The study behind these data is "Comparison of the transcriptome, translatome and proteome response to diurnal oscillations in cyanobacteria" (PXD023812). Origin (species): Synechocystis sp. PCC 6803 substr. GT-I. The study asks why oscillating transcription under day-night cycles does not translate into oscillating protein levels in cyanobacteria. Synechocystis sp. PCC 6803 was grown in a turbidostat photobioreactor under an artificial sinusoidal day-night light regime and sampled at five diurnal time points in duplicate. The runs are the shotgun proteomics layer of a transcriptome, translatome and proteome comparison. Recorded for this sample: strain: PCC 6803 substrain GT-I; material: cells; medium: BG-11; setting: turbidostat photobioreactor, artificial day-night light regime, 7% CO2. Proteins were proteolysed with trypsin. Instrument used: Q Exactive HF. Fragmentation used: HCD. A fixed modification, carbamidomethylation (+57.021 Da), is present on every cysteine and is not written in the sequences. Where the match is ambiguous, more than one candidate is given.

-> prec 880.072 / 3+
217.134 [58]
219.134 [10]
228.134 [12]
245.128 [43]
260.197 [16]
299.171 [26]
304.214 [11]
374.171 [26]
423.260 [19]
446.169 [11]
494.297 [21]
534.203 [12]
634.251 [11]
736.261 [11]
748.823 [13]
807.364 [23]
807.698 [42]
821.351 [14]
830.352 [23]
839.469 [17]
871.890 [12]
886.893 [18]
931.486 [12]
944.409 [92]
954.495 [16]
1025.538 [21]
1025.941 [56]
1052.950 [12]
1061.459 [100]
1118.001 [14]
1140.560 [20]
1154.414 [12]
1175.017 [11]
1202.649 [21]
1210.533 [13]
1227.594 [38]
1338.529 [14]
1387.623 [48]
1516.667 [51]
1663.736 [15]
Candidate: ANHGLSGDARDEAN[Deamidated]SYLDYAINALS
Est. probability: 0.40
Also possible: AN[Deamidated]HGLSGDARDEANSYLDYAINALS 0.40; anything else 0.20
Neutral mass: 2637.194 Da
Peaks accounted for (first sequence): y2 = 219.13; b15(2+) = 748.82; b16(2+) = 830.35; b17(2+) = 886.89; b18(2+) = 944.41; b19(2+) = 1025.94; b20(2+) = 1061.46; b21(2+) = 1118.00; b22(2+) = 1175.02; b23(2+) = 1210.53; b16-H2O(2+) = 821.35; b20-NH3(2+) = 1052.95; internal AIN = 299.17